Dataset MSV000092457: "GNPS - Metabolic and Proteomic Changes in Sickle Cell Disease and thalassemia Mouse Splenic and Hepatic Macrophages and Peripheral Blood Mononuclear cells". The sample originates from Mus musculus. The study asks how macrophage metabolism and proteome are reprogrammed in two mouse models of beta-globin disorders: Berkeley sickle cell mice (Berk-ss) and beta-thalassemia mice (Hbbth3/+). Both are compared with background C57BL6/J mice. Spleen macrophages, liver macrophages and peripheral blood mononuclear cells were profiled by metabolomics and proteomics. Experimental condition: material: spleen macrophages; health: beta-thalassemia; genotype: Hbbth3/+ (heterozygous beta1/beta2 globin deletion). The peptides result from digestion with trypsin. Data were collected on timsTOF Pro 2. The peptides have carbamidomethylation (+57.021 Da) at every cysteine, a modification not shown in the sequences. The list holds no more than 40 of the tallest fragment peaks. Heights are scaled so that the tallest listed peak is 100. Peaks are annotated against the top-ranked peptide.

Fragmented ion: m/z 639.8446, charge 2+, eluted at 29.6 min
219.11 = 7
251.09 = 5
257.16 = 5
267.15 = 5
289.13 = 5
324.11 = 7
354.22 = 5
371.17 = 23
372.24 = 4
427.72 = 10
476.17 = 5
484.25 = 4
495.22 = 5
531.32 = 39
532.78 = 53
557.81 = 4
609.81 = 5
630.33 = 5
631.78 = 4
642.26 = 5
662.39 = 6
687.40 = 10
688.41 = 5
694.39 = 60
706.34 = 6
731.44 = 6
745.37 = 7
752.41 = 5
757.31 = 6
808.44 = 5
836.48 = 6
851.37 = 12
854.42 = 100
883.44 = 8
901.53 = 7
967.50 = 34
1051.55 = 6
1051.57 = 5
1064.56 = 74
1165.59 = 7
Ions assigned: 531.32: y5 | 694.39: y6 | 854.42: y7 | 427.72: y7^2 | 967.50: y8 | 484.25: y8^2 | 1064.56: y9 | 532.78: y9^2 | 257.16: y2-17 | 371.17: internal-PLC
Putative peptide: TLPLCYGSIVR (confidence 99%)
Mods: only the fixed ones | Molecular formula: C57H95N15O16S | Calculated mass: 1277.6802 Da | Precursor error: -4.3 ppm | Share of listed intensity explained: 69% | Bond coverage: 5 of 10 | Precursor neutral mass: 1277.675 Da | Residues whose order the peaks leave open: T1-L2, G7-R11